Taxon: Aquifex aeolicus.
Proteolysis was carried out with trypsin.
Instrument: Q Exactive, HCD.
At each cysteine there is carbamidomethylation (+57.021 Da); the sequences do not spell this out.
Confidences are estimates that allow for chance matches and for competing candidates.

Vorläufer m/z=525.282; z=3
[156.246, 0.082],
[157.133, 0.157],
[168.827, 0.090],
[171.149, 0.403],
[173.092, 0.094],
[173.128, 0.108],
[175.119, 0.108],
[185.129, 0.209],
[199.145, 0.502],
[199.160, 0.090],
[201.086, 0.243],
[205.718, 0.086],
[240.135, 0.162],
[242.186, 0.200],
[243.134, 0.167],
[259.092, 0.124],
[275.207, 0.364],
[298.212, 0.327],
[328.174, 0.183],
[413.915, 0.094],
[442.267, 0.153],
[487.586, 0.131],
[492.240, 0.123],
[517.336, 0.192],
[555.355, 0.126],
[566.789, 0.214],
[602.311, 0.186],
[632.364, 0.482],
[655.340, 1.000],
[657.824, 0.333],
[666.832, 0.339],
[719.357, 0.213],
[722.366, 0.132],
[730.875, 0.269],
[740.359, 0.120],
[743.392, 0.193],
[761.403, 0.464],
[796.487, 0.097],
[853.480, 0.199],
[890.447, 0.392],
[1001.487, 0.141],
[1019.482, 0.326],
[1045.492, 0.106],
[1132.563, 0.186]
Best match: LKEALEEEDLEKK - 99%
Modifications: none
Calculated monoisotopic mass: 1572.8247 Da
Explained intensity: 59%
Bond coverage: 10 of 12
Protein match: Aspartate--tRNA(Asp/Asn) ligase (aspS, O67589)
Residues: 468-480
Organism: Aquifex aeolicus
Precursor neutral mass: 1572.824 Da
Labelled peaks:
157.133,AL-CO internal
173.092,EA-CO internal
185.129,AL internal
201.086,EA internal
242.186,b(2)+
243.134,LE internal
259.092,EE internal
275.207,y(2)+
442.267,b(4)+
487.586,y(12)+++
517.336,y(4)+
555.355,b(5)+
566.789,y(9)++
602.311,y(10)++
632.364,y(5)+
657.824,y(11)-H2O++
666.832,y(11)++
722.366,y(12)-NH3++
730.875,y(12)++
743.392,y(6)-H2O+
761.403,y(6)+
890.447,y(7)+
1001.487,y(8)-H2O+
1019.482,y(8)+
1132.563,y(9)+